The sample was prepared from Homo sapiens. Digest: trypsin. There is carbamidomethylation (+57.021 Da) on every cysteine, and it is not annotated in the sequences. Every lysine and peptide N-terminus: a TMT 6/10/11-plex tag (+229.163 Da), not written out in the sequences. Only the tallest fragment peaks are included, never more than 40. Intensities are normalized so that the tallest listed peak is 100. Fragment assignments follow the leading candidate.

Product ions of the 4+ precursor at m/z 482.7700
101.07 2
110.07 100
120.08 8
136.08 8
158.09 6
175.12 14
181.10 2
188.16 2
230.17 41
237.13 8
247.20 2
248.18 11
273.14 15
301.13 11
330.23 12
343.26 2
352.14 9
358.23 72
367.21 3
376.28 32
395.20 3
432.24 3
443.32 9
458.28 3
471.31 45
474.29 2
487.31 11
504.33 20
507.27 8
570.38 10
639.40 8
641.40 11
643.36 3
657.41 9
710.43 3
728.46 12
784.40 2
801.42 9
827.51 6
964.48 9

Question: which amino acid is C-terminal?
Lysine (K)

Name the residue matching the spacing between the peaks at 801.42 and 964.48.
The difference is 163.06, which corresponds to tyrosine (Y), residue mass 163.06.

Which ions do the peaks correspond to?
376.28 y1 +K; 504.33 y2 +Q; 641.40 y3 +H; 801.42 y4 +C; 964.48 y5 +Y; 358.23 b1 +Q; 471.31 b2 +I; 570.38 b3 +V; 657.41 b4 +S; 728.46 b5 +A; 827.51 b6 +V; 487.31 y2-NH3; 784.40 y4-NH3; 639.40 b4-H2O; 710.43 b5-H2O; 330.23 a1; 443.32 a2; 643.36 parent 3+; 237.13 int(VH); 273.14 int(HY-CO); 301.13 int(HY); 395.20 int(SAVH); 101.07 Imm-Q; 110.07 Imm-H; 136.08 Imm-Y; 230.17 whole tag

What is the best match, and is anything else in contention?
QIVSAVHYCHQK [confident, 99%]

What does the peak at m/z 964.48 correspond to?
Peak at m/z 964.48, assigned y5: the last 5 residues (YCHQK), charge 1+.